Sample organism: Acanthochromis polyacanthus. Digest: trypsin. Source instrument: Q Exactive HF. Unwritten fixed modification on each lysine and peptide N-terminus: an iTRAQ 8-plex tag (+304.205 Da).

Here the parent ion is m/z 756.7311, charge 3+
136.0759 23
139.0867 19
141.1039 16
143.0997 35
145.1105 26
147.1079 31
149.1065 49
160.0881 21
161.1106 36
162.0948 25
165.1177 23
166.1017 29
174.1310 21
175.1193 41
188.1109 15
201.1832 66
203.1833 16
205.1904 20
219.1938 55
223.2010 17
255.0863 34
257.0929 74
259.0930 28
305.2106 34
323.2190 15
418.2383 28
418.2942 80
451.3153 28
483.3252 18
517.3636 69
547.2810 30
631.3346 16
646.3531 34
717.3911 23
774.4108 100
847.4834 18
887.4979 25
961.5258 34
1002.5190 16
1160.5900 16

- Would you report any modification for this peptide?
  None to report.

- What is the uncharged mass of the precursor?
  That works out to 2267.171 Da: (m/z − 1.00728) × 3.

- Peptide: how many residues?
  Peptide length = 19 residues.

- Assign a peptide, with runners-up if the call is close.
  LVSQDNFGTDLGAVEAATR
Match probability: 99%
Alternatives: none in contention

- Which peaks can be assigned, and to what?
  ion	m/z
y8	774.4108
b1	418.2942
b2	517.3636
y1	175.1193
b6	961.5258
tag ion	305.2106
y6	646.3531
y5	547.2810
y4	418.2383
y9	887.4979
y7	717.3911
b5	847.4834
y10	1002.5190
y12	1160.5900

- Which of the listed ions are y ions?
  y1, y4, y5, y6, y7, y8, y9, y10 and y12.

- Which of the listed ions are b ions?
  b1, b2, b5 and b6.